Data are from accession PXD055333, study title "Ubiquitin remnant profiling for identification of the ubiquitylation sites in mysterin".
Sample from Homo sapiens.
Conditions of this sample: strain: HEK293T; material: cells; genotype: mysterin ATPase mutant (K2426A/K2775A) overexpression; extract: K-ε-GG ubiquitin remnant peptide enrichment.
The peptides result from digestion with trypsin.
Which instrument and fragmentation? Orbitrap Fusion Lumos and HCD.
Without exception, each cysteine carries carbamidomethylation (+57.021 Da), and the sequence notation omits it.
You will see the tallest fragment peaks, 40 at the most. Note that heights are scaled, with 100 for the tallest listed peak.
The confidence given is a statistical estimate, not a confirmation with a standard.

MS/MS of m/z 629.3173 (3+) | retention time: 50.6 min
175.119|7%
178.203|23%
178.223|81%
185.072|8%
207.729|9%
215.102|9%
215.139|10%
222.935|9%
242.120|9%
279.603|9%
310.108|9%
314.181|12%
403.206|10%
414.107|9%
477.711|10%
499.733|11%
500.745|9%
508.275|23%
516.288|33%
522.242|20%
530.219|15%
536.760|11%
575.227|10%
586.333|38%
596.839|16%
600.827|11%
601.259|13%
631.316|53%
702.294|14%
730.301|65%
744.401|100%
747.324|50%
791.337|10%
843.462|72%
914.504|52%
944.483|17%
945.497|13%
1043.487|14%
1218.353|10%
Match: REEDAEK(+114.04)AVIDLNNR
Certainty: high
Other contenders: none found
Mods: a diglycine remnant of ubiquitin on K7 | Chemical formula: C76H128N26O30 | Precursor mass error: +0.6 ppm | Cleavages seen: 10 of 14 | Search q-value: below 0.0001 | Protein match: Splicing factor U2AF 35 kDa subunit (U2AF1, Q01081) | Location: 119-133 | Precursor neutral mass: 1884.930 Da
Peaks accounted for:
y1	175.119
internal K(+114.04)A	314.181
y3	403.206
b7-H2O++	477.711
y4	516.288
b8++	522.242
b4	530.219
b5	601.259
y5	631.316
b6	730.301
y6	744.401
y7	843.462
y8	914.504
b8	1043.487